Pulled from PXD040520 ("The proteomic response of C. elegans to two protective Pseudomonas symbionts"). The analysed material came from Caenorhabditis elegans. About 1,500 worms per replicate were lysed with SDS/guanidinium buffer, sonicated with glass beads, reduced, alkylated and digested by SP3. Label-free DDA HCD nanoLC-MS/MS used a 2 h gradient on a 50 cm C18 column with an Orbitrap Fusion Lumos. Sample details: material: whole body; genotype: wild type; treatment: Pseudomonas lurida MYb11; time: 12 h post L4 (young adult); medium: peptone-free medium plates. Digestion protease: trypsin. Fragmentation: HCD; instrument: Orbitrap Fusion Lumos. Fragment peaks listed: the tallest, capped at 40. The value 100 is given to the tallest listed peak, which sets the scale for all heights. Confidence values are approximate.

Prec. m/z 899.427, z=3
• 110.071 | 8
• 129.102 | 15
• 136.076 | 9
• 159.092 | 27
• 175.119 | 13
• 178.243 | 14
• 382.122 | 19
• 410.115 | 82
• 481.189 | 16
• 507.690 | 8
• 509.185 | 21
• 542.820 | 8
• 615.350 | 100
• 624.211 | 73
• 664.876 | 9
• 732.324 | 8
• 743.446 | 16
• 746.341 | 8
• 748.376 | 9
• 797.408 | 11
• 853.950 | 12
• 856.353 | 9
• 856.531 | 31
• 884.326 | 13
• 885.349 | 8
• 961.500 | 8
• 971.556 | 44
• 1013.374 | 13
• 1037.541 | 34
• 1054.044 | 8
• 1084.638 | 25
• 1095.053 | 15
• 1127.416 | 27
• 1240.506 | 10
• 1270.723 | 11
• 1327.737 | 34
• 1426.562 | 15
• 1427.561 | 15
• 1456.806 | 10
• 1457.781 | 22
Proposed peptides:
- C(pyrocam)EHVDPYENLEGWLDLKPLTER	0.70
- another sequence or form	0.30
Observed mass: 2695.259 Da
Ions assigned: y1+ (175.119), y5+ (615.350), y6+ (743.446), y7+ (856.531), y8+ (971.556), y9+ (1084.638), y9++ (542.820), y10+ (1270.723), y11+ (1327.737), b3+ (410.115), b4+ (509.185), b5+ (624.211), b7+ (884.326), b8+ (1013.374), b9+ (1127.416), b10+ (1240.506), b12+ (1426.562), a3+ (382.122), a4+ (481.189), PYENLE internal (746.341), imm(H) (110.071), imm(Y) (136.076), imm(W) (159.092), b12+ M+1 (1427.561)